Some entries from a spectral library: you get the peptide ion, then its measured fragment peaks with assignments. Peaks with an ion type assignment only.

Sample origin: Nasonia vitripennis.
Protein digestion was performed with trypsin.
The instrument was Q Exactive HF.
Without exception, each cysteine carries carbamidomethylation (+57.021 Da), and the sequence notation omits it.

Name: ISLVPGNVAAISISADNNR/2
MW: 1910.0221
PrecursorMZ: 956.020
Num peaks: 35
155.0811 2 int PG
169.1335 2 int VP-CO
173.1283 3 a2
175.1187 9 y1
183.1124 4 b2-H2O
185.1282 3 int AI
197.1281 3 int VP
201.1230 12 b2
269.1242 10 int PGN
296.1964 59 b3-H2O
300.1905 5 int SLV
314.2068 24 b3
368.1930 12 int VPGN
385.2811 15 a4
403.2031 10 y3
413.2753 6 b4
439.2284 7 int PGNVA
510.2662 10 int PGNVAA
518.2312 2 y4
589.2704 4 y5
676.2985 15 y6
741.3726 4 y15-NH3^2+
749.8834 22 y15^2+
789.3870 6 y7
799.4223 4 y16^2+
876.4163 32 y8
989.5029 17 y9
1060.5367 20 y10
1131.5762 30 y11
1230.6440 6 y12
1344.6857 4 y13
1401.7050 6 y14
1480.7408 4 y15-H2O
1481.7311 4 y15-NH3
1498.7615 100 y15
Match confidence: 0.99

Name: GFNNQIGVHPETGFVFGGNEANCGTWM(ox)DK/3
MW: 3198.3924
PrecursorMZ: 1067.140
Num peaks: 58
229.0931 17 int NN
262.1421 25 y2
294.1549 15 int GVH
319.1383 11 b3
357.1490 15 int NNQ
376.1602 13 int FNN
409.1743 53 y3
433.1842 17 b4
505.2001 11 y8-H2O^2+
531.2584 13 y4-CH4SO
544.2125 25 b5-NH3
561.2405 26 b5
595.2529 53 y4
657.3021 22 b6-NH3
674.3326 14 b6
689.3257 17 y6-CH4SO
696.3023 23 y5
741.3442 13 b14-NH3^2+
753.3217 69 y6
790.8805 12 b15-NH3^2+
801.8173 16 y14^2+
813.3922 13 b8-NH3
849.3599 22 y7-CH4SO
913.3497 65 y7
939.4759 14 a9
950.4471 12 b9-NH3
963.3995 32 y8-CH4SO
967.4728 51 b9
1027.3938 97 y8
1034.4370 39 y9-CH4SO
1051.4861 11 b20^2+
1098.4324 100 y9
1116.9725 12 y20^2+
1163.4832 13 y10-CH4SO
1193.5623 16 b11
1209.4637 12 y10-H2O
1227.4725 35 y10
1263.5441 29 y23^2+
1294.6232 17 b12
1320.0854 14 y24^2+
1320.5890 25 y24^2+ iso1
1341.5168 28 y11
1351.6427 12 b13
1391.5624 40 y13-CH4SO
1398.5327 36 y12
1438.5398 21 y13-NH3
1455.5599 100 y13
1481.6755 15 b14-NH3
1498.7037 50 b14
1538.6342 35 y14-CH4SO
1580.7537 15 b15-NH3
1585.6094 17 y14-NH3
1597.7723 72 b15
1602.6307 75 y14
1701.6931 12 y15
1744.8572 28 b16
1801.8698 13 b17
1858.8979 10 b18
Match confidence: 0.99

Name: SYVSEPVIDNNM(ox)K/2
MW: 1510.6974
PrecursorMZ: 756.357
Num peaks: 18
129.1021 47 y1-H2O
130.0861 7 y1-NH3
136.0755 35 imm Y
147.1122 31 y1
169.1329 8 int PV-CO
187.1076 7 int VS
197.1281 10 int PV
223.1071 89 a2
251.1016 100 b2
294.1466 19 y2
350.1703 22 b3
419.1926 10 b4-H2O
473.7354 10 y8^2+
522.2317 8 y4
637.2588 27 y5
750.3495 20 y6
882.4654 45 y8-CH4SO
946.4659 83 y8
Match confidence: 0.99

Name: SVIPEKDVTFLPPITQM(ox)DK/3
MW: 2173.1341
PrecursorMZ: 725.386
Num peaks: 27
159.1128 13 a2
187.1074 20 b2
244.1293 5 y2-H2O
300.1916 10 b3
355.1982 6 int PEK
424.7116 14 y7^2+
441.2402 17 y8-CH4SO^2+
473.2388 100 y8^2+
574.2823 5 y5-CH4SO
638.2820 12 y5
670.3390 10 int PEKDVT
751.3722 7 y6
769.4062 7 b7
784.4203 19 y7-CH4SO
816.4202 4 y14-NH3^2+
848.4175 46 y7
868.4745 6 b8
881.4721 37 y8-CH4SO
889.4430 15 y15^2+
927.4566 4 y8-H2O
945.4708 98 y8
951.5131 12 b9-H2O
969.5256 18 b9
1058.5424 4 y9
1098.5695 5 b10-H2O
1116.5959 18 b10
1229.6864 10 b11
Match confidence: 0.99